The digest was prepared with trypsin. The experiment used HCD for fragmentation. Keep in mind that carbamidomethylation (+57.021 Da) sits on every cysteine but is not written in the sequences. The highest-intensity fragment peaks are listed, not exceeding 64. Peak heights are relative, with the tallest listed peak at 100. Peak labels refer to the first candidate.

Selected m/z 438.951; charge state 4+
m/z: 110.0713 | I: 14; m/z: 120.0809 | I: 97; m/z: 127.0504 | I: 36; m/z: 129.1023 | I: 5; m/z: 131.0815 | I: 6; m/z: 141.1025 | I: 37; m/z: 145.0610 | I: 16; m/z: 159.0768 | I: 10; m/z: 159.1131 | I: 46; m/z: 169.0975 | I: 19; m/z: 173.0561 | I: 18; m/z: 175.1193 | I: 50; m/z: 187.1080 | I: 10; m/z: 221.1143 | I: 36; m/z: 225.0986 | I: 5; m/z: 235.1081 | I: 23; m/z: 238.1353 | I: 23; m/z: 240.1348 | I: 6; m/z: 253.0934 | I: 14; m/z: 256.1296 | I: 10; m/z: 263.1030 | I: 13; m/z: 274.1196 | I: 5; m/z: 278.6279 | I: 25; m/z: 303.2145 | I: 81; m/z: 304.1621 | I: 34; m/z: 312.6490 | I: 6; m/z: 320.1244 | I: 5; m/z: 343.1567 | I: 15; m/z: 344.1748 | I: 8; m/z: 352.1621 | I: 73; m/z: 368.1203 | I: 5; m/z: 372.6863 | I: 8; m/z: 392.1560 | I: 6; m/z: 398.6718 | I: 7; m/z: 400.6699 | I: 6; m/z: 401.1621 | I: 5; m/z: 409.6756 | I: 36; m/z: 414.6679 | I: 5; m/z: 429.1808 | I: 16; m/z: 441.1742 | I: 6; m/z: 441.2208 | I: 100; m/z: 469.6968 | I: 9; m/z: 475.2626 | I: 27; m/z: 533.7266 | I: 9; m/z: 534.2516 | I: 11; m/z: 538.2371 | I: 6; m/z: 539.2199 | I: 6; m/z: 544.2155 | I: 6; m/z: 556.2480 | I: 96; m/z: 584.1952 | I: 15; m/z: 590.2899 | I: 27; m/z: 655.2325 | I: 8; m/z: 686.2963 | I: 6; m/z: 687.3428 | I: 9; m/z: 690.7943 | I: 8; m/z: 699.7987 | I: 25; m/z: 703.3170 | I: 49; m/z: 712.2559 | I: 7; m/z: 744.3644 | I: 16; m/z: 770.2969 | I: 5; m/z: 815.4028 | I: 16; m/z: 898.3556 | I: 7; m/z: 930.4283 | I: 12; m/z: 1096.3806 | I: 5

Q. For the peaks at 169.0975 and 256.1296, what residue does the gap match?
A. The separation is 87.0321, consistent with serine (S) at residue mass 87.0320.

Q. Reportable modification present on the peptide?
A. Yes. Modification list: deamidation on N7.

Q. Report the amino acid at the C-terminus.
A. Residue: arginine (R).

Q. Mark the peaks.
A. 175.1193 = y1; 303.2145 = y2; 475.2626 = y4; 238.1353 = y4++; 590.2899 = y5; 687.3428 = y6; 344.1748 = y6++; 744.3644 = y7; 372.6863 = y7++; 815.4028 = y8; 930.4283 = y9; 534.2516 = y10++; 699.7987 = y13++; 169.0975 = b2; 256.1296 = b3; 686.2963 = b7; 469.6968 = b9++; 533.7266 = b11++; 690.7943 = y13-H2O++; 141.1025 = a2; 368.1203 = int. N(deam)HD; 110.0713 = immonium H

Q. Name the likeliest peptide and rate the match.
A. PASVSEN(deam)HDAGPDGDKR
Match confidence: high

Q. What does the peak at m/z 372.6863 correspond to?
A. m/z 372.6863 represents y7++, namely the last 7 residues (GPDGDKR), charge 2+.